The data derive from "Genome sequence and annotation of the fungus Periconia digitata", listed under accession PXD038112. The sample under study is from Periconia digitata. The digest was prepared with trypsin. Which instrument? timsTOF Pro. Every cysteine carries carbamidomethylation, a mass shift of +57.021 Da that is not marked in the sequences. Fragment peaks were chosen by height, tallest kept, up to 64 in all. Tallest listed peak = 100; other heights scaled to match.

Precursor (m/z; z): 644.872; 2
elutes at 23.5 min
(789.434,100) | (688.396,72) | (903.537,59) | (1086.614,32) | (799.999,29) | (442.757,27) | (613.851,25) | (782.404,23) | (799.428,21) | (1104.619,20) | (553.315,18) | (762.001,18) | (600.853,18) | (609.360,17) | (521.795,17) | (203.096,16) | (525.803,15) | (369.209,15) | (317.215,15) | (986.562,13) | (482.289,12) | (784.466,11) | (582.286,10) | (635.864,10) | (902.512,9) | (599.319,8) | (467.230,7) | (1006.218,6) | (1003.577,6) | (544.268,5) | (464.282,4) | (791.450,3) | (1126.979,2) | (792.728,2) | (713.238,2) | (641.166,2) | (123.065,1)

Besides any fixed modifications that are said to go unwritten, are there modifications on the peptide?
Nope.

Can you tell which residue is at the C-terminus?
Lysine (K)

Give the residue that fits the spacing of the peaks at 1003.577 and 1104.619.
gap=101.042; residue=threonine (T); residue mass=101.048

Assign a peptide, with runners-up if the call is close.
1. ALTTLTSNAVAVK (99%)

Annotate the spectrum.
y3 = 317.215; b4-H2O = 369.209; y9-H2O^2+ = 442.757; b5-H2O = 482.289; y12-NH3^2+ = 600.853; y12^2+ = 609.360; precursor-H2O^2+ = 635.864; b7 = 688.396; y8 = 789.434; y10-NH3 = 986.562; y10 = 1003.577; y11-H2O = 1086.614; y11 = 1104.619

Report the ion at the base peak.
Peak at m/z 789.434, assigned y8: the last 8 residues (TSNAVAVK), charge 1+.

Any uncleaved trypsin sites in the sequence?
Missed sites: 0.

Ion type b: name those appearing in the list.
b7.